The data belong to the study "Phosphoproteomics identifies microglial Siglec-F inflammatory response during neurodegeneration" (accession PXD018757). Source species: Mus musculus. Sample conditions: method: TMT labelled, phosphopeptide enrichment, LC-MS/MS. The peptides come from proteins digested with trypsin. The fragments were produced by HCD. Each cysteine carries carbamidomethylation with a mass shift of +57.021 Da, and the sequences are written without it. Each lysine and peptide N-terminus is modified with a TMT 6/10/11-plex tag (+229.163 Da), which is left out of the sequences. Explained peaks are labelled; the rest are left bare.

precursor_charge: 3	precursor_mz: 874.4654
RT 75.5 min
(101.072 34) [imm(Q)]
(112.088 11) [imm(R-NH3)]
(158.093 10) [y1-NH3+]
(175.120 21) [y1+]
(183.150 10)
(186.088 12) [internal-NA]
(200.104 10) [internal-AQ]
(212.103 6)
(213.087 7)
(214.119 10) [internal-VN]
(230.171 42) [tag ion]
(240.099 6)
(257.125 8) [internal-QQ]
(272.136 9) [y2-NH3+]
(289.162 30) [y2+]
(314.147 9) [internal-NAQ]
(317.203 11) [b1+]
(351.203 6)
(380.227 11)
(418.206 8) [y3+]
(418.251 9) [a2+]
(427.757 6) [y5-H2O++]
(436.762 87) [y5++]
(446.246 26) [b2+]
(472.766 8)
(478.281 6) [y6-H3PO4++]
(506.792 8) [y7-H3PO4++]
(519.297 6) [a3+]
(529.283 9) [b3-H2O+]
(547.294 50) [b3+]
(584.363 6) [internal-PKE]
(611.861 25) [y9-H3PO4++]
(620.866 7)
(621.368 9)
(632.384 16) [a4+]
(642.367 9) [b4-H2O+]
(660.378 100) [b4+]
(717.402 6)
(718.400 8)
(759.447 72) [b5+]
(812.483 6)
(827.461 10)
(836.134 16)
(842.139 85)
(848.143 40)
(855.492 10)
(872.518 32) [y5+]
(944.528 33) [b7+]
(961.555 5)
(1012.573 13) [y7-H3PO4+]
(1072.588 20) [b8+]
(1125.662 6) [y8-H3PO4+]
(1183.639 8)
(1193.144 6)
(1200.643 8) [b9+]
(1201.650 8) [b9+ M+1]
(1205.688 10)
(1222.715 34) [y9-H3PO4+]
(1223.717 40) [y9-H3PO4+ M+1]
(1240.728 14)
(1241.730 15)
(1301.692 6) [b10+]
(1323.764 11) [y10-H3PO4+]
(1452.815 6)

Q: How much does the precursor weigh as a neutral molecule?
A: Computed: 2620.374 Da. Method: (m/z − 1.00728) × 3.

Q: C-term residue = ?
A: That is arginine (R).

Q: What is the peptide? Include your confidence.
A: SETLVNAQQTPLGT(+79.97)PKENR
Posterior probability: 99%